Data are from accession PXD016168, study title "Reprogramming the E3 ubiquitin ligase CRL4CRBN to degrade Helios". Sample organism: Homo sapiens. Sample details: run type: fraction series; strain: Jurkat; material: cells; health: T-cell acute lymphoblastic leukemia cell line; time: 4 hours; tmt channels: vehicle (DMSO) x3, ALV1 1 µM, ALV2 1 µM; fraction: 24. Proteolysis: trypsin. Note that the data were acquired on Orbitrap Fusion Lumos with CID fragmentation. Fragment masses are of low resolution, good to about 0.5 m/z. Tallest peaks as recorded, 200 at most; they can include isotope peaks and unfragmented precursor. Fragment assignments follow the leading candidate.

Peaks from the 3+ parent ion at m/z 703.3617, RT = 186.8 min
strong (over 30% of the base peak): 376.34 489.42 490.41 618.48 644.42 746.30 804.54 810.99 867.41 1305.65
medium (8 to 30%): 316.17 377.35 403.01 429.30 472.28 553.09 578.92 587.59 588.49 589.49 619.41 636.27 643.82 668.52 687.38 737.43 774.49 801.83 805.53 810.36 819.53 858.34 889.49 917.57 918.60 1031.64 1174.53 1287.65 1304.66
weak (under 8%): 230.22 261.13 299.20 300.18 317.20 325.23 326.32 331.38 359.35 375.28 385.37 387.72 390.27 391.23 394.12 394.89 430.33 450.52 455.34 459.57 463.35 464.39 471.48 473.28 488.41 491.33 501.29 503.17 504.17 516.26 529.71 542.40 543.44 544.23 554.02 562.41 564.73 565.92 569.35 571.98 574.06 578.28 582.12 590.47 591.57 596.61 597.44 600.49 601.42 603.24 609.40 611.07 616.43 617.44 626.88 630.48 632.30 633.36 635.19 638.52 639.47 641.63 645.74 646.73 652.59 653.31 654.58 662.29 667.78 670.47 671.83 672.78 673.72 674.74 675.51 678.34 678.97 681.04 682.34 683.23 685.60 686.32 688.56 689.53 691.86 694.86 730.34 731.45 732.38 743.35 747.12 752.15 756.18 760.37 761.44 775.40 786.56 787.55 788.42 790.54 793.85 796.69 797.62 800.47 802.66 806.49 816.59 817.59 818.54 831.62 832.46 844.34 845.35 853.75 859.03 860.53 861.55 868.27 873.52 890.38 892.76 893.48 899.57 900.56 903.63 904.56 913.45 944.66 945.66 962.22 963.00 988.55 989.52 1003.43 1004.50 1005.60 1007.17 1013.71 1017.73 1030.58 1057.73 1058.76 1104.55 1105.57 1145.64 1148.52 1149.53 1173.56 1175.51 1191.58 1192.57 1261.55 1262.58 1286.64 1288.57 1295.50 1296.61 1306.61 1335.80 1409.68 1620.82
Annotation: y1+ 376.34, y2+ 489.42, y3+ 618.48, y4+ 804.54, y4++ 403.01, y5+ 917.57, b3+ 325.23, b4+ 472.28, b5+ 632.30, b7+ 760.37, b8+ 889.49, b9+ 1003.43, b10+ 1104.55, b10++ 553.09, b11+ 1191.58, b12+ 1304.66, b13++ 746.30, y3-H2O+ 600.49, y4-H2O+ 786.56, y4-NH3+ 787.55, y5-NH3+ 900.56, b7-NH3+ 743.35, b11-H2O+ 1173.56, b11-NH3+ 1174.53, b11-H2O++ 587.59, b12-H2O+ 1286.64, b12-NH3+ 1287.65, b12-H2O++ 643.82, y1+ 13C 377.35, b4+ 13C 473.28, y2+ 13C 490.41, y3+ 13C 619.41, b7+ 13C 761.44, y4+ 13C 805.53, b8+ 13C 890.38, b9+ 13C 1004.50, b11-NH3+ 13C 1175.51, b12-NH3+ 13C 1288.57
Possible peptides:
- NPLFC(cam)GAENTSLWELK(tmt), confident, 99%
Modified residues: carbamidomethylation on C5 and a TMT 6/10/11-plex tag on K16; Formula: C92[13C]4H147N22[15N]O28S; Monoisotopic mass: 2107.0611 Da; Mass error: +1.0 ppm; Backbone bonds with an ion: 12 of 15; Organism: Homo sapiens; Measured neutral mass: 2107.063 Da; Residues whose order the peaks leave open: N1-L3, G6-A7